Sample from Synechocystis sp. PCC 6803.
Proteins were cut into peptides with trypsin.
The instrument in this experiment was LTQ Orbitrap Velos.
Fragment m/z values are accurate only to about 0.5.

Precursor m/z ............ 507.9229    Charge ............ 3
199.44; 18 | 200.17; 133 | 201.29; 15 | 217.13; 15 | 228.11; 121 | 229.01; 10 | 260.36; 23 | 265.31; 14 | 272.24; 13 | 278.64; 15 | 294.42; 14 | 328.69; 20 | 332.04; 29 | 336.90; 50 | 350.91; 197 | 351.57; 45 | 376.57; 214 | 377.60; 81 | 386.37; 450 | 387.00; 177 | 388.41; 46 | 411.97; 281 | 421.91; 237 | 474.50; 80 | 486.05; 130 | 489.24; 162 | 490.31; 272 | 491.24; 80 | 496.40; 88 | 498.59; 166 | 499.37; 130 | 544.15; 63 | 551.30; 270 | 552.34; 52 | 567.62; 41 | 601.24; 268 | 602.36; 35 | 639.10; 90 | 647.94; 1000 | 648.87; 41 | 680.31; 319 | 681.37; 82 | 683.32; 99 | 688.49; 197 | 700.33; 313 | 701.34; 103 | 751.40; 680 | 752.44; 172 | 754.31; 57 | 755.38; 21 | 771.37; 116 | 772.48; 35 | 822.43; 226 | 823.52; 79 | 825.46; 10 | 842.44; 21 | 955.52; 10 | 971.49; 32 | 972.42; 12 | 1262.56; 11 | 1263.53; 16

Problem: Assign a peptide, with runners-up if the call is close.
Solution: NISDGNVAAEYQIK [99%]

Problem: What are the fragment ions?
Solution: 200.17 a2 | 228.11 b2 | 260.36 y2 | 350.91 b7²⁺ | 386.37 b8²⁺ | 388.41 y3 | 411.97 y7²⁺ | 421.91 b9²⁺ | 486.05 b10²⁺ | 551.30 y4 | 552.34 y4 13C | 567.62 b11²⁺ | 601.24 b6 | 602.36 b6 13C | 647.94 y12²⁺ | 680.31 y5 | 681.37 y5 13C | 683.32 b7-NH3 | 688.49 b13²⁺ | 700.33 b7 | 701.34 b7 13C | 751.40 y6 | 752.44 y6 13C | 754.31 b8-NH3 | 755.38 b8-NH3 13C | 771.37 b8 | 772.48 b8 13C | 822.43 y7 | 823.52 y7 13C | 842.44 b9 | 971.49 b10 | 972.42 b10 13C | 1262.56 b12